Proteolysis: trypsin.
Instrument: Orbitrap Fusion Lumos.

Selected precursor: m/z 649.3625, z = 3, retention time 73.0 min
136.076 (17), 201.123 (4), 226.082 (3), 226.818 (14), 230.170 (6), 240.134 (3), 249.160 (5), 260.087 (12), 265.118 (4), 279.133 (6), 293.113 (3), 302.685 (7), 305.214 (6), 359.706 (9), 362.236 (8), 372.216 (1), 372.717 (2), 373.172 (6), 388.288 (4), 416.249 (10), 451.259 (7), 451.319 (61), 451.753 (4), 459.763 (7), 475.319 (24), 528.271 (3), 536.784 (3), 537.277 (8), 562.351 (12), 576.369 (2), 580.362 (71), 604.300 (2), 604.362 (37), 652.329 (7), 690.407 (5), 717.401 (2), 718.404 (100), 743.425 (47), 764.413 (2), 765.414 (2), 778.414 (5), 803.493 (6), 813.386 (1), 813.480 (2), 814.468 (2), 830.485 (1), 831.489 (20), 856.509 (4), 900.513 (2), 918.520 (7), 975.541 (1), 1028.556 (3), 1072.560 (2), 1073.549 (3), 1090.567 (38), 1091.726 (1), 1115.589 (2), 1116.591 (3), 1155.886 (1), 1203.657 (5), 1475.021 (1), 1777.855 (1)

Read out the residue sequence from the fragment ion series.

Since the precursor at m/z 649.3625 has charge 3+, its neutral mass is 1945.066 Da.

y-ion ladder, read starting at the C-terminus, from H2O plus a proton (19.018):
y1 451.319: +432.301 = K(+304.21)
y2 580.362: +129.043 = E
y3 743.425: +163.063 = Y
y4 856.509: +113.084 = L/I
y6 1028.556: +172.047 = tentatively D + G, order unknown
y7 1115.589: +87.033 = S
Remaining mass between the last y ion and MH+: 830.48 = an unassigned stretch

b series read N-terminus first; origin at a proton (1.007):
b1 362.236: +361.229 = G with the terminal +304.21
b2 475.319: +113.083 = L/I
b3 604.362: +129.043 = E
b4 718.404: +114.042 = N
b5 831.489: +113.085 = L/I
b6 918.520: +87.031 = S
b7 975.541: +57.021 = G
b8 1090.567: +115.026 = D
b9 1203.657: +113.090 = L/I
Final b -> MH+ less water: 724.41 = an unassigned stretch

For the matched peptide, (tmtpro)-GLENLSGDLYEK(tmtpro), the calculated mass is 1945.065 Da. These steps cannot tell L from I.

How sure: 99%
Explained peaks: 451.319 y1; 580.362 y2; 743.425 y3; 372.216 y3++; 856.509 y4; 1028.556 y6; 1115.589 y7; 362.236 b1; 475.319 b2; 604.362 b3; 718.404 b4; 831.489 b5; 918.520 b6; 975.541 b7; 1090.567 b8; 1203.657 b9; 562.351 y2-H2O; 813.480 b5-H2O; 814.468 b5-NH3; 900.513 b6-H2O; 1072.560 b8-H2O; 1073.549 b8-NH3; 576.369 a3; 690.407 a4; 803.493 a5; 201.123 internal-LS; 260.087 internal-SGD; 265.118 internal-YE-CO; 293.113 internal-YE; 373.172 internal-LSGD; 136.076 Y immonium; 305.214 cleaved tag; 1116.591 y7 M+1